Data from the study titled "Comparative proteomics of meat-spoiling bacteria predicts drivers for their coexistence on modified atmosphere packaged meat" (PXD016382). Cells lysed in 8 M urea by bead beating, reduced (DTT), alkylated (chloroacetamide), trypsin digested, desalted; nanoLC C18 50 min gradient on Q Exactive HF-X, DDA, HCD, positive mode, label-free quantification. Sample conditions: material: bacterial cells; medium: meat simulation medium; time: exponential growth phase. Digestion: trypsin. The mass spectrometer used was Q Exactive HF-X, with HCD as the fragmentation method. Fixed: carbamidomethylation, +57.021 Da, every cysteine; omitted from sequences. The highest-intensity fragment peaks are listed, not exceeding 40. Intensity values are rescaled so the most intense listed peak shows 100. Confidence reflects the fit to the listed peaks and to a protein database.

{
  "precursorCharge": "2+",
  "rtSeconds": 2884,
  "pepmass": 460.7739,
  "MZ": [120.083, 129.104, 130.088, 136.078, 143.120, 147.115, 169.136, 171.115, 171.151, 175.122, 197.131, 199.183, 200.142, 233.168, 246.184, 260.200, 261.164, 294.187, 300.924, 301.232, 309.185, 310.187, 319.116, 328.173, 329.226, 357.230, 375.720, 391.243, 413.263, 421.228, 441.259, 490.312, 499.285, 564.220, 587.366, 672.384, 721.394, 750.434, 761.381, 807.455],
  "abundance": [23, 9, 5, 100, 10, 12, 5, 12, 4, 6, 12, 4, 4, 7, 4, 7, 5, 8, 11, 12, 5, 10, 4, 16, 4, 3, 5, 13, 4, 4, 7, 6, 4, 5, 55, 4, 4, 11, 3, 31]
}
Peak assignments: y1 at 147.115, y2 at 260.200, y3 at 391.243, y4 at 490.312, y5 at 587.366, y5^2 at 294.187, y6 at 750.434, y6^2 at 375.720, y7 at 807.455, b2 at 171.115, y1-H2O at 129.104, y1-NH3 at 130.088, a2 at 143.120, internal PV-CO at 169.136, internal PV at 197.131, internal PVM at 328.173, internal PVML at 441.259, imm(Y) at 136.078
Top hit: LGYPVMLK [secure, 99%]
Modified residues: none | Elemental formula: C44H73N9O10S | Monoisotopic mass: 919.5201 Da | Precursor mass error: +14.3 ppm | Share of listed intensity explained: 71% | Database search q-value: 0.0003 | Order not shown by the fragments: none